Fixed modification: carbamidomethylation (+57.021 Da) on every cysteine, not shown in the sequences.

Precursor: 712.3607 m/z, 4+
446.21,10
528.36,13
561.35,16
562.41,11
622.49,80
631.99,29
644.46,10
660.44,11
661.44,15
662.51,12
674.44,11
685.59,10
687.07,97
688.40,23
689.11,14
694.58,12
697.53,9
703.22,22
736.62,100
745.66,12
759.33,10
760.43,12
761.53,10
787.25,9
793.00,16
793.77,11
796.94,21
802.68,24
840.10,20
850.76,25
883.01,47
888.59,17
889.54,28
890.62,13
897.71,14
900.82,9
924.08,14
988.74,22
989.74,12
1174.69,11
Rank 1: SLEEGQKVEFDIVEGDRGEQAANVVK - almost certain
Mods: none | Formula: C121H196N34O45 | Monoisotopic mass: 2845.4094 Da | Precursor mass error: +1.5 ppm | Intensity explained: 63% | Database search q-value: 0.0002 | Protein match: Cold shock protein CspA (cspC, A0A0H3K7M2) | Position in protein: 40-65 | Precursor neutral mass: 2845.414 Da | Residues the ladder does not order: S1-L2, E4-Q6, K7-V8, G15-D16, R17-K26
Annotation: 622.49 = y12++, 631.99 = b11++, 644.46 = b6, 687.07 = y13++, 688.40 = b12++, 736.62 = y14++, 793.00 = y15++, 796.94 = y22+++ or b22+++, 802.68 = b14++, 840.10 = y23+++, 850.76 = y16++, 883.01 = y24+++, 888.59 = b16++, 924.08 = y17++, 988.74 = y18++

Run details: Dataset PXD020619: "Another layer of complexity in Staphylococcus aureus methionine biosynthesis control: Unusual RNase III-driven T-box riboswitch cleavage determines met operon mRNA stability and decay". The biological material was derived from Staphylococcus aureus subsp. aureus str. Newman. The digesting enzyme was trypsin. The method of fragmentation was CID. MS2 resolution: low (0.5 m/z tolerance).